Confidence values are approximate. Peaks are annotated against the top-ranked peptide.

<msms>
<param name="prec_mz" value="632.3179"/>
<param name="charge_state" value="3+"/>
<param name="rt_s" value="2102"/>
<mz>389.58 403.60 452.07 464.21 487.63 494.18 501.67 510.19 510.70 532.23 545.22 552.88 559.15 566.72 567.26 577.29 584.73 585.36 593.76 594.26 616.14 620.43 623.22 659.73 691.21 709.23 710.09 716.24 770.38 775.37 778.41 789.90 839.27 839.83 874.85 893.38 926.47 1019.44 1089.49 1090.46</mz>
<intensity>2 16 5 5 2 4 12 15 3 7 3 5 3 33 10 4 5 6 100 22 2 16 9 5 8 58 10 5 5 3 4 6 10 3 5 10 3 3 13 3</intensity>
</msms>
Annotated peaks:
mz,ion
464.21,y4
577.29,y5
778.41,y7
893.38,y8
1089.49,y10
545.22,y10++
593.76,y11++
709.23,b6
403.60,b7++
452.07,b8++
501.67,b9++
616.14,b11++
659.73,b12++
716.24,b13++
789.90,b14++
839.27,b15++
691.21,b6-H2O
710.09,b6 isotope
1090.46,y10 isotope
Ranked matches:
1. EHCPELPPVDNSIFVAK [99%]
Chemical formula: C85H131N21O26S
Theoretical neutral mass: 1893.9295 Da
Mass error: +1.3 ppm
Matched intensity: 63%
Protein match: C4b-binding protein beta chain (C4BPB, P20851)
Measured neutral mass: 1893.932 Da

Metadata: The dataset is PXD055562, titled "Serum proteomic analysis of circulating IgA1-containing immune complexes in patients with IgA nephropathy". Sampled organism(s): Homo sapiens. The digestion used trypsin. Measured on LTQ Orbitrap Velos. MS2 resolution: low (0.5 m/z tolerance).